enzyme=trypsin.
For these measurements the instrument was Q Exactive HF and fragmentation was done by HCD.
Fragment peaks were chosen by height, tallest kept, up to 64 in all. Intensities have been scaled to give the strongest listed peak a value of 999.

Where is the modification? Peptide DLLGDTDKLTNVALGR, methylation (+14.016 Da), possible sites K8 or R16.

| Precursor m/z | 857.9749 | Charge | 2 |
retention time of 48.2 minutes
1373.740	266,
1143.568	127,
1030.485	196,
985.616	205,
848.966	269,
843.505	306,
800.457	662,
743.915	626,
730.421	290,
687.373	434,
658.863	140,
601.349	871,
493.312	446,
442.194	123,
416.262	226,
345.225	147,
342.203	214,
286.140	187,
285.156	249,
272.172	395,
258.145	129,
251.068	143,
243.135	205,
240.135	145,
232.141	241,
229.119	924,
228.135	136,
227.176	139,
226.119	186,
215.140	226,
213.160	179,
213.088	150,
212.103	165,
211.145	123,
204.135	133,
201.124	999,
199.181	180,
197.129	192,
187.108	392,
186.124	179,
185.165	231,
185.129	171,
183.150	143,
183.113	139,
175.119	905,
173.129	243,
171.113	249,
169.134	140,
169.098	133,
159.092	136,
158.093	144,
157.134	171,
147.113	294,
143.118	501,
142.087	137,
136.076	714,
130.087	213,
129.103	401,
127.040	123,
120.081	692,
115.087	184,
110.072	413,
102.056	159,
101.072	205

Localized to K8: DLLGDTDK[Methyl]LTNVALGR. For y1 at 175.119, y7 at 730.421 and y8 at 843.505, K8 gives a match and placement on R16 gives none.

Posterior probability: 0.90
Peaks accounted for:
  175.12 y1
  232.14 y2
  345.23 y3
  416.26 y4
  730.42 y7
  843.51 y8
  985.62 y9
  493.31 y9(2+)
  601.35 y11(2+)
  658.86 y12(2+)
  1373.74 y13
  687.37 y13(2+)
  743.92 y14(2+)
  800.46 y15(2+)
  229.12 b2
  342.20 b3
  158.09 y1-17
  201.12 a2
  848.97 p-18(2+)
  143.12 internal LG-28
  157.13 internal AL-28
  171.11 internal LG
  185.13 internal AL
  197.13 internal LT-18
  199.18 internal LL-28
  215.14 internal LT
  227.18 internal LL
  258.15 internal DK[Methyl]
  285.16 internal NVA
  286.14 internal LGD